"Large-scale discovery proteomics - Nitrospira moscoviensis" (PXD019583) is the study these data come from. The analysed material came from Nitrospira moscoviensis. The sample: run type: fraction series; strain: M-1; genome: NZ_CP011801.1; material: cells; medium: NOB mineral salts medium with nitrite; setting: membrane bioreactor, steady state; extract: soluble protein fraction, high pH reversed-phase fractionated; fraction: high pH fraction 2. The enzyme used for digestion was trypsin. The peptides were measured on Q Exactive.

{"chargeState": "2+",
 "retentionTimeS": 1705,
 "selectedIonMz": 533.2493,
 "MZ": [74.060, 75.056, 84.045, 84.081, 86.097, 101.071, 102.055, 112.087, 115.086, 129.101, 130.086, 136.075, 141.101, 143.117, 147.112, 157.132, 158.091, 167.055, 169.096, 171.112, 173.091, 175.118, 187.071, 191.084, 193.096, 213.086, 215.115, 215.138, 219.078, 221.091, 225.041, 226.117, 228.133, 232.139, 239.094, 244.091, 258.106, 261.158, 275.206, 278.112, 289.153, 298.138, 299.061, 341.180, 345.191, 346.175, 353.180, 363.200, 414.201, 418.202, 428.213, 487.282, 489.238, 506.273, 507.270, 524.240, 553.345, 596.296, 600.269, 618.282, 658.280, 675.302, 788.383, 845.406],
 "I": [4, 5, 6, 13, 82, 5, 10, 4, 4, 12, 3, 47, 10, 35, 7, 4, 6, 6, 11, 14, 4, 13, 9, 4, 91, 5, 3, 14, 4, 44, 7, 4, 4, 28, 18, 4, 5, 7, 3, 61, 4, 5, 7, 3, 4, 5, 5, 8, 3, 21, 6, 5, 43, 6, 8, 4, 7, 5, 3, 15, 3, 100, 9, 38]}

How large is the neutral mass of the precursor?
1064.484 Da; that is (m/z − 1.00728) times 2.

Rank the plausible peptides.
1. GYGLGEAGEGR - 99%

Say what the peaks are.
175.118,y1
232.139,y2
418.202,y4
489.238,y5
618.282,y6
675.302,y7
788.383,y8
845.406,y9
221.091,b2
278.112,b3
158.091,y1-NH3
215.115,y2-NH3
600.269,y6-H2O
658.280,y7-NH3
414.201,y9-H2O^2
193.096,a2
524.240,parent-H2O^2
143.117,int GL-CO
171.112,int GL
187.071,int GE
228.133,int GLG
244.091,int GEG
258.106,int GEA
84.045,Imm-E-H2O
86.097,Imm-L/I
102.055,Imm-E
112.087,Imm-R-NH3
136.075,Imm-Y

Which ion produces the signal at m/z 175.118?
Peak m/z 175.118 -> y1: the last residue (R), charge 1+.

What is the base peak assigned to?
The peak at m/z 675.302 is y7: the last 7 residues (GEAGEGR), charge 1+.

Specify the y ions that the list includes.
y1, y2, y4, y5, y6, y7, y8 and y9.

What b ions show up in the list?
b2 and b3.